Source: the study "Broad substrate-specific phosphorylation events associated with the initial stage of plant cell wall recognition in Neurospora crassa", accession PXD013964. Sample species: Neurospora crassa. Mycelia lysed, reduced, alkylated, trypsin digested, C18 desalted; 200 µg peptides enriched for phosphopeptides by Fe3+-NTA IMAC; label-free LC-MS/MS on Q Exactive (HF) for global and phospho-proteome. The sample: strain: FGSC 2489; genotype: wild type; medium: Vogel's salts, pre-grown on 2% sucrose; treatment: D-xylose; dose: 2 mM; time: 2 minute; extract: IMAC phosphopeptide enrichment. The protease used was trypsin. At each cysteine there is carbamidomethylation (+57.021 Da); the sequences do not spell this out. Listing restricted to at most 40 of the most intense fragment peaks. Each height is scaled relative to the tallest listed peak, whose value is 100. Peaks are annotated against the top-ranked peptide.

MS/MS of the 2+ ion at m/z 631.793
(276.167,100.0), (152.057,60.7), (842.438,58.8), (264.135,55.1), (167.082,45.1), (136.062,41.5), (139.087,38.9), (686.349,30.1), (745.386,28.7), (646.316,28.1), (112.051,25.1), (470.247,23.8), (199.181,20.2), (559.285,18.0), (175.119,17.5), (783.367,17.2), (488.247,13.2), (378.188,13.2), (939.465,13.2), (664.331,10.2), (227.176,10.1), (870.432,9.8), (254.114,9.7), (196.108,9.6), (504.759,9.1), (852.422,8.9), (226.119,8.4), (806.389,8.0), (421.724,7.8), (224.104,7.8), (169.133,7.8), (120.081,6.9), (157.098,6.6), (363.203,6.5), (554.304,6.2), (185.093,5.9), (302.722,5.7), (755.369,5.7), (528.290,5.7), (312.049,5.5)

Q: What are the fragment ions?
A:
276.167: y2+
842.438: y8+
167.082: internal-SP-H2O
139.087: b2-H2O+
745.386: y7+
646.316: y6+
470.247: y9++
559.285: y5+
175.119: y1+
504.759: y10-H3PO4++
226.119: b3-H3PO4+
421.724: y8++
157.098: b2+
185.093: internal-SP

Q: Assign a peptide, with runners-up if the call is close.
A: VGS(ph)PPVSPADTR
Posterior probability: 98%

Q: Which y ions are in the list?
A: y1, y2, y5, y6, y7, y8 and y9.

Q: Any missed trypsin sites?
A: Zero missed sites.